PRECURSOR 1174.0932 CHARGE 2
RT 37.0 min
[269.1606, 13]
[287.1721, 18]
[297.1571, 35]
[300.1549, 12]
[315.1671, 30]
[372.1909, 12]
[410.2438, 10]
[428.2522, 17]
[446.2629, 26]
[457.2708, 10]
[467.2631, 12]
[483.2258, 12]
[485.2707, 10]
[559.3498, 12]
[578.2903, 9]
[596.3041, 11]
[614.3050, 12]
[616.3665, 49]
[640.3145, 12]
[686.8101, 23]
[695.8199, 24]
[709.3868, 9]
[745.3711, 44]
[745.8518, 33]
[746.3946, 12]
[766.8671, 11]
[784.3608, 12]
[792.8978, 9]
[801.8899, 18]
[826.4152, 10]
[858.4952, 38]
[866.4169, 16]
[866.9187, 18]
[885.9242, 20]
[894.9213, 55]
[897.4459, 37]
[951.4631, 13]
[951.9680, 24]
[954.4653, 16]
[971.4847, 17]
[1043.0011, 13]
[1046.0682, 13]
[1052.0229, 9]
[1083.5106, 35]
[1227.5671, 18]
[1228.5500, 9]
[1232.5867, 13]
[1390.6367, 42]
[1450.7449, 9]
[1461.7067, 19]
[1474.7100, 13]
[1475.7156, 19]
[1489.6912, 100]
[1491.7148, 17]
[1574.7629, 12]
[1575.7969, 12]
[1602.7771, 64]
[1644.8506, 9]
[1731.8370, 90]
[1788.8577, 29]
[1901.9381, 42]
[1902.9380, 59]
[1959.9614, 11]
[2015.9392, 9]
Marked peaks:
m/z 446.2629: y5
m/z 559.3498: y6
m/z 616.3665: y7
m/z 858.4952: y9
m/z 1450.7449: y15
m/z 640.3145: b6
m/z 784.3608: b8
m/z 897.4459: b9
m/z 954.4653: b10
m/z 1083.5106: b11
m/z 1227.5671: b13
m/z 1390.6367: b14
m/z 695.8199: b14++
m/z 1489.6912: b15
m/z 1602.7771: b16
m/z 801.8899: b16++
m/z 1731.8370: b17
m/z 866.4169: b17++
m/z 1788.8577: b18
m/z 894.9213: b18++
m/z 1901.9381: b19
m/z 951.4631: b19++
m/z 2015.9392: b21
m/z 1052.0229: b22++
m/z 428.2522: y5-H2O
m/z 686.8101: b14-H2O++
m/z 792.8978: b16-H2O++
m/z 885.9242: b18-H2O++
m/z 1043.0011: b22-H2O++
m/z 1461.7067: a15
m/z 300.1549: internal LGE
m/z 315.1671: internal GSLG
m/z 866.9187: b17++ iso1
m/z 951.9680: b19++ iso1
m/z 1902.9380: b19 iso1
Plausible peptides: {"AADPERGSLGEGSYVLEGIGGSLL": 0.99}
Molecular formula: C101H163N27O37 | Theoretical neutral mass: 2346.1703 Da | Precursor mass error: +0.7 ppm | Intensity explained: 70% | Bonds covered: 14 of 23 | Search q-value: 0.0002 | Order taken from the database: A1-R6, G7-S8, G12-S13

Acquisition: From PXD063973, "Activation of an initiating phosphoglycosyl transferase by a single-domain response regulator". Source species: Myxococcus xanthus DK 1622. Sample conditions: strain: DK1622 background; material: cells. The digestion used trypsin. Instrument = Orbitrap Exploris 480; fragmentation = HCD.